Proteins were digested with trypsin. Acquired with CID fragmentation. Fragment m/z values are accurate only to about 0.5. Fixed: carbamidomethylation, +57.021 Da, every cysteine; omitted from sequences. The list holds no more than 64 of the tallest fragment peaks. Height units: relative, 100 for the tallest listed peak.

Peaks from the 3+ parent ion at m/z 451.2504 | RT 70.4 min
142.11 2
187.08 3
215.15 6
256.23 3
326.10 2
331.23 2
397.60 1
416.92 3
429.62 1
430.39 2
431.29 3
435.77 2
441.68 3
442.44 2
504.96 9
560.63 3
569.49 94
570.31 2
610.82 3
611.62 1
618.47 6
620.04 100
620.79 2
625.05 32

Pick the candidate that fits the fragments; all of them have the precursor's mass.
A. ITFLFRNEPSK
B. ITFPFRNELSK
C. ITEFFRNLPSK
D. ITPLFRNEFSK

Answer: C
b and y ions with a match: 4 for A, 3 for B, 7 for C and 3 for D.

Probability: 0.99
Peak labels: y7++ (431.29), y8++ (504.96), y9++ (569.49), y10++ (620.04), b2 (215.15), y10-H2O++ (610.82), a2 (187.08)